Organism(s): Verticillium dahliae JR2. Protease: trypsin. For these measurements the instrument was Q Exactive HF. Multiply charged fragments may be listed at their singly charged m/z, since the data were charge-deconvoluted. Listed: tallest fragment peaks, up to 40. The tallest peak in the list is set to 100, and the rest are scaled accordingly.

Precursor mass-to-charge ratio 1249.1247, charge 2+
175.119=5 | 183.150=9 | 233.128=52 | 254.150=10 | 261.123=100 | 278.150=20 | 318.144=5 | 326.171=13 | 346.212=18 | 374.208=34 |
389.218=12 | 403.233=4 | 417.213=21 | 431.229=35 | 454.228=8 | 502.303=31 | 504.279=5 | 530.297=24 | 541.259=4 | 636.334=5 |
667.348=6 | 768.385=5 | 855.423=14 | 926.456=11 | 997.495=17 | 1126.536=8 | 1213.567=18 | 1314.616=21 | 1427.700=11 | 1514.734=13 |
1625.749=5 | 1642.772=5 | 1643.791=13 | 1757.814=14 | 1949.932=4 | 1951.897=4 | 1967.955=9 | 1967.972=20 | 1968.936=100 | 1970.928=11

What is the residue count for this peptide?
Number of residues: 23.

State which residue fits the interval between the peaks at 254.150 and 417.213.
Gap: 163.063 | Match: tyrosine (Y) | Residue mass: 163.063

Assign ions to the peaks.
374.208,internal PYI
502.303,a5
530.297,b5
1314.616,y12
417.213,b4
1213.567,y11
997.495,y9
1757.814,y16
855.423,y7
1514.734,y14
326.171,internal PID
389.218,a4
1427.700,y13
926.456,y8
254.150,b3
1967.955,y18
454.228,internal PIDQ
1126.536,y10
768.385,y6
504.279,y4
175.119,y1
1949.932,y18-H2O
541.259,internal PIDQS

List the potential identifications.
GVPYIPIDQSLTSEAASTYESIR
Certainty: 99%

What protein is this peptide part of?
AB hydrolase-1 domain-containing protein (BJF96_g7481, A0A2J8DPK6), residues 185 to 207.